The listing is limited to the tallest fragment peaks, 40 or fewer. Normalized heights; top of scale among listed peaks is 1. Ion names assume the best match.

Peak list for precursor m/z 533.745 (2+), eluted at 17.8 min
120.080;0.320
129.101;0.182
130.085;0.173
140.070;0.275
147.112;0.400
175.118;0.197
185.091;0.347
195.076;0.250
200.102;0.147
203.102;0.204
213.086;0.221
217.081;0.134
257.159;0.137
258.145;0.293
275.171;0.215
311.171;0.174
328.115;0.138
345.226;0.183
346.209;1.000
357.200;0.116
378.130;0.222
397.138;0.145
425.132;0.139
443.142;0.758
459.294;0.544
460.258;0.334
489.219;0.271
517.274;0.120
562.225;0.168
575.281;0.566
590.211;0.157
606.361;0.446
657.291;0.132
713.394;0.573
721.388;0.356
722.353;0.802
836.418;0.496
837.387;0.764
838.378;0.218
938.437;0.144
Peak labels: 120.080 imm(F) | 175.118 y(1) | 345.226 y(3) | 378.130 int. DFD | 460.258 y(4) | 489.219 y(9)-18^2 | 575.281 y(5) | 722.353 y(6) | 837.387 y(7) | 938.437 y(8)
Proposed peptide: AGTDFDDVAR - high
Mods: none; Elemental formula: C44H67N13O18; Calculated monoisotopic mass: 1065.4727 Da; Matched intensity: 31%; Bond coverage: 7 of 9; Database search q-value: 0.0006; From protein: Uncharacterized protein (I4F81_006962, A0ACC3C373); Protein positions: 61-70; Measured neutral mass: 1065.475 Da; Peptide ends: one end was not made by the enzyme

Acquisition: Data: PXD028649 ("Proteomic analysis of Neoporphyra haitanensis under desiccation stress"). In terms of species, the sample is from Pyropia haitanensis. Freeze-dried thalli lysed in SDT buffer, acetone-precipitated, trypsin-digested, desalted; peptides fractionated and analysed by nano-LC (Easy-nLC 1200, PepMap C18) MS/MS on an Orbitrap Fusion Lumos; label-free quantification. Recorded for this sample: material: thalli; treatment: hydrated (control). Protease used: trypsin. The mass spectrometer used was Orbitrap Fusion Lumos, with HCD as the fragmentation method.